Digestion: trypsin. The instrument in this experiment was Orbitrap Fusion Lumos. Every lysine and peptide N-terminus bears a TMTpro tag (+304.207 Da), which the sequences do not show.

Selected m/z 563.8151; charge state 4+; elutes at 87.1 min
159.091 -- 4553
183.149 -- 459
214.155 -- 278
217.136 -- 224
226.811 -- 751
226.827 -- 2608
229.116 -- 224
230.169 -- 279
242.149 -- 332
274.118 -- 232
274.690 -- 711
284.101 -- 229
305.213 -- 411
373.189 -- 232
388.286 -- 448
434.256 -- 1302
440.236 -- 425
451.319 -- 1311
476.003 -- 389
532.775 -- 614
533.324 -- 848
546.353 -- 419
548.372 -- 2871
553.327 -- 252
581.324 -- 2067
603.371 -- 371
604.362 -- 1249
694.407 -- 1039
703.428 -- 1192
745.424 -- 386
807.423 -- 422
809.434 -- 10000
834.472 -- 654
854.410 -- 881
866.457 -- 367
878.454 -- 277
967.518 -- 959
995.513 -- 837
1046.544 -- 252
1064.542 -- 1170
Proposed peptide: LN[Deamidated]AVMIQIPIGLEDQHR
Estimated probability: 90%
PTMs: deamidation on N2 | Formula: C93[13C]7H167N25[15N]2O29S | Theoretical neutral mass: 2251.2319 Da | Mass error: -0.3 ppm | Explained intensity: 18% | Bond coverage: 7 of 16 | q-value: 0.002 | Source protein: Elongation factor G 2 (fusA2, Q6MP77) | Protein positions: 160-176 | Precursor neutral mass: 2251.231 Da | Residues whose order the peaks leave open: L1-N2, I6-I8, P9-I10, G11-D14, Q15-R17
Interpreted peaks:
ion	m/z
y3	440.236
y7	854.410
y9	1064.542
y9^2+	532.775
b2	533.324
b3	604.362
b4	703.428
b5	834.472
y9-H2O	1046.544
cleaved tag	305.213